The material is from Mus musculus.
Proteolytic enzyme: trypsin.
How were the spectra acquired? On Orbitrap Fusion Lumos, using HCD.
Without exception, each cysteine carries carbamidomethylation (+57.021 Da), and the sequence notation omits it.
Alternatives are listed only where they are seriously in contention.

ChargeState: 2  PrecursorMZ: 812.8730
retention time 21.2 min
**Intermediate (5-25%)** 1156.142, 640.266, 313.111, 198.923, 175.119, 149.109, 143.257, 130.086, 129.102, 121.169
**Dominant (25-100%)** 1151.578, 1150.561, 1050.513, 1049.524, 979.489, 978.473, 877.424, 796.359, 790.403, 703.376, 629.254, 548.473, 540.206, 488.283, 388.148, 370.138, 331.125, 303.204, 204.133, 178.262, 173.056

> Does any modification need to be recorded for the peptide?
Modified: yes (carbamylation on the N-terminus).

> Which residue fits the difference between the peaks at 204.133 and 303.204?
The spacing comes out at 99.071. That corresponds to valine (V), residue mass 99.068.

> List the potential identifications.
{"[Carbamyl]-EGTGSTATSSGSAGGAVGK": "high, 85%"}

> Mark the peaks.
[(204.133, "y2"), (303.204, "y3"), (488.283, "y6"), (703.376, "y9"), (790.403, "y10"), (877.424, "y11"), (978.473, "y12"), (1049.524, "y13"), (1150.561, "y14"), (173.056, "b1"), (331.125, "b3"), (388.148, "b4"), (129.102, "y1-H2O"), (130.086, "y1-NH3"), (313.111, "b3-H2O"), (370.138, "b4-H2O"), (629.254, "b7-H2O")]

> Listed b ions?
b1, b3 and b4.

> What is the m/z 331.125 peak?
m/z 331.125 is due to b3, that is, the first 3 residues (EGT), charge 1+.